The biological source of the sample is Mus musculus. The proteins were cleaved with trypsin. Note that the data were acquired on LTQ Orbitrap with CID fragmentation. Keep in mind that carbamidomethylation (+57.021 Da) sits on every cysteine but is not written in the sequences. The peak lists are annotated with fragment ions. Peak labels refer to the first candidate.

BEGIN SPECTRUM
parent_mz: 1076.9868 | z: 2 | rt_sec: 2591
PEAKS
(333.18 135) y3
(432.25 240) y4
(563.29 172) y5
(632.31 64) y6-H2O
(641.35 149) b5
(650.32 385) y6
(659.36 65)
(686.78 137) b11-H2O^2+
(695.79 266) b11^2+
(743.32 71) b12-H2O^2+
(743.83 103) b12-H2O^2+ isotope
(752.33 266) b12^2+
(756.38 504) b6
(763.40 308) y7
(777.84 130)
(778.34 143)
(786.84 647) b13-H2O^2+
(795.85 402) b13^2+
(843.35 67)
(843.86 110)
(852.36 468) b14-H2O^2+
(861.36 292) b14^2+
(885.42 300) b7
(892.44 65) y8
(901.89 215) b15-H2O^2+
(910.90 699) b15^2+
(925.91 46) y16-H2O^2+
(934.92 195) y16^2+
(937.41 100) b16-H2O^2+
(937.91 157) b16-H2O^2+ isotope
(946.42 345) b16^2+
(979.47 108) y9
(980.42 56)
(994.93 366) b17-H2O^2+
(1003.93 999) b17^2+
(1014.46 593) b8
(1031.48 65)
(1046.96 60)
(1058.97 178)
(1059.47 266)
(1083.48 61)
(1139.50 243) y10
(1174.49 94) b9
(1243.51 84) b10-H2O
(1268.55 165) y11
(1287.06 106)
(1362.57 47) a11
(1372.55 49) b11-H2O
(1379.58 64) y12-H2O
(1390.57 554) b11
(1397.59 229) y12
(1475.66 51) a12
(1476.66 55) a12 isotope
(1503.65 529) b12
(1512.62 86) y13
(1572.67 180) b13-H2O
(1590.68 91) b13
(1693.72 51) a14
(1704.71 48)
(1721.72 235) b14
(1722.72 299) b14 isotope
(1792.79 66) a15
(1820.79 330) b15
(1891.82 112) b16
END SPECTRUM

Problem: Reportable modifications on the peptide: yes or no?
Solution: No reportable modification.

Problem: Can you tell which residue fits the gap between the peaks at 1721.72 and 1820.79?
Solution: They sit 99.07 apart, and that matches valine (V) (residue mass 99.07).

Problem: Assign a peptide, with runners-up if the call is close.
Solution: FHTVRDEECSELSMVADK, probability 0.98

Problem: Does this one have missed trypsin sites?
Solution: It contains 1, located after R5.

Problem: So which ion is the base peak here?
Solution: That's b17^2+ at m/z 1003.93, in other words the first 17 residues (FHTVRDEECSELSMVAD), charge 2+.